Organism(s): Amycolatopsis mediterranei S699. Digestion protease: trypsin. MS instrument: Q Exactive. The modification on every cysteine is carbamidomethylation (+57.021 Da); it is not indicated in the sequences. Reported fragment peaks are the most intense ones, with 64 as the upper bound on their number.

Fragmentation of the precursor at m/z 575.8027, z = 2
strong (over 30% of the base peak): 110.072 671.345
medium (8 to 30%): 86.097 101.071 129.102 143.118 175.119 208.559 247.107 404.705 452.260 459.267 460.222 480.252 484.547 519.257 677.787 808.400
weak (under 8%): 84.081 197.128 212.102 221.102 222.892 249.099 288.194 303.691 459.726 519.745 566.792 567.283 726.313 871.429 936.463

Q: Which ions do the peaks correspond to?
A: L/I immonium = 86.097, Q immonium = 101.071, H immonium = 110.072, y1 = 175.119, b2-H2O = 197.128, y8++ = 404.705, a4 = 452.260, y5 = 459.267, y9-H2O++ = 459.726, y9-NH3++ = 460.222, b4 = 480.252, y10++ = 519.257, precursor-H2O++ = 566.792, precursor-NH3++ = 567.283, y7 = 671.345, y8 = 808.400, y9 = 936.463

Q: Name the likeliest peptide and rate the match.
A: LTQHPDGGVAR (very strong)

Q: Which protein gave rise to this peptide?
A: Probable allantoicase (alc, A0A9R0U794), residues 152 to 162.

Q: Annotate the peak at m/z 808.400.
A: What appears at m/z 808.400 is y8, namely the last 8 residues (HPDGGVAR), charge 1+.

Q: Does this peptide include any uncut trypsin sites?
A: No missed sites.

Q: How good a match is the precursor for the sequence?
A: The m/z should be 575.8018 in theory, so the error is +1.5 ppm.